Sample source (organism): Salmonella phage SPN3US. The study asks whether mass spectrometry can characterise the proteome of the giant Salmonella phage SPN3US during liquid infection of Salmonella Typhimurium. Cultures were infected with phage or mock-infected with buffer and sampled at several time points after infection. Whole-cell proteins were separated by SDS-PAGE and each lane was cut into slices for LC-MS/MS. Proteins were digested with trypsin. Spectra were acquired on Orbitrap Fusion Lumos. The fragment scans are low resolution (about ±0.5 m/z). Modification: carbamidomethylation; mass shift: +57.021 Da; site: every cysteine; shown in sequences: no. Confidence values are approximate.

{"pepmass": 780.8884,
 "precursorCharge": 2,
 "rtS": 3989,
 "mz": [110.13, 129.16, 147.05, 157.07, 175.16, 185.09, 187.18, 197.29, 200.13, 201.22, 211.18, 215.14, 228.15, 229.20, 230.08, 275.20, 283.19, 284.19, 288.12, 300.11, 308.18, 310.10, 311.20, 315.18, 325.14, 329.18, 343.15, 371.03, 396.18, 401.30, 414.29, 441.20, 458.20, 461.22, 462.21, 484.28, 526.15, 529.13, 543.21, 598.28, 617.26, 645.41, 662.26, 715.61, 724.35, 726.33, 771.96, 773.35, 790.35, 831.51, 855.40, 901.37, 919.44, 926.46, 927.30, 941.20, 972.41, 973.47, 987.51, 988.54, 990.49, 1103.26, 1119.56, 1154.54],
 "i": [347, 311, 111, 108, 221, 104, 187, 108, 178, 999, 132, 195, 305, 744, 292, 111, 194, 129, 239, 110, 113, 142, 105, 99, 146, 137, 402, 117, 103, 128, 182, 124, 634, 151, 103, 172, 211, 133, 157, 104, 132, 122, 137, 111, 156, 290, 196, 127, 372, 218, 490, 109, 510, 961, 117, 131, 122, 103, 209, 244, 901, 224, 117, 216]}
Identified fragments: 175.16 y1 +R, 288.12 y2 +L, 401.30 y3 +I, 662.26 y5 +NM(+15.99), 790.35 y6 +Q, 919.44 y7 +E, 990.49 y8 +A, 229.20 b2 +DL, 343.15 b3 +N, 458.20 b4 +D, 157.07 y1-H2O, 645.41 y5-NH3, 773.35 y6-NH3, 211.18 b2-H2O, 325.14 b3-H2O, 441.20 b4-NH3, 201.22 a2, 315.18 a3, 771.96 precursor-H2O(2+)
Proposed sequence: DLNDLAEQNM(+15.99)ILR (99%)
Modifications: oxidation on M10; Chemical formula: C64H109N19O24S; Monoisotopic mass: 1559.7614 Da; Neutral mass: 1559.762 Da